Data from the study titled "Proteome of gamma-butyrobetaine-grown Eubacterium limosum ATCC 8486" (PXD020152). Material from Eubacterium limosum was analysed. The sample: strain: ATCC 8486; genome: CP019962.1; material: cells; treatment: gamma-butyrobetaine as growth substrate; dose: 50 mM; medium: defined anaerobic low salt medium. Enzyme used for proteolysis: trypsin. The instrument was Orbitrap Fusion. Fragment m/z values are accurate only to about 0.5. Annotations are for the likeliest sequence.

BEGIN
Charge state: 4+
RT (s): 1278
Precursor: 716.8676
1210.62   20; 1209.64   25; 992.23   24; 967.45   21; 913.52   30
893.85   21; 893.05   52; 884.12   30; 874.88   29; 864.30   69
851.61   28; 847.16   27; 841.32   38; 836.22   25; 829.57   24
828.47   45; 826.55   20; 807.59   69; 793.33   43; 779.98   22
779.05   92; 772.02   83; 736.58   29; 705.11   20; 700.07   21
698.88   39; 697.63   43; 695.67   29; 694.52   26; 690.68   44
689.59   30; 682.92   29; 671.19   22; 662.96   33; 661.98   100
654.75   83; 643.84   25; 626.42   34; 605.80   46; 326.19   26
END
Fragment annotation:
  793.33 y7
  864.30 y8
  626.42 y13++
  661.98 y14++
  697.63 y15++
  779.05 y16++
  828.47 y17++
  893.05 y18++
  326.19 b3
  967.45 b9
  1209.64 b11
  736.58 b13++
  772.02 b14++
  807.59 b15++
  836.22 b16++
  884.12 y18-H2O++
  992.23 b20-H2O++
  1210.62 b11 13C
Likeliest peptide: ILVPMINEGIEVYAAGTASAADIDTAMK (fairly high)
Modified residues: none
Molecular formula: C125H206N30O42S2
Calculated monoisotopic mass: 2863.4347 Da
Precursor error: +2.3 ppm
Share of listed intensity explained: 55%
Cleavages seen: 11 of 27
Protein: 3-hydroxybutyryl-CoA dehydrogenase (B2M23_01185, A0AAC9QR95)
Taxon: Eubacterium limosum
Order not shown by the fragments: I1-V3, P4-G9, T17-A20, D22-K28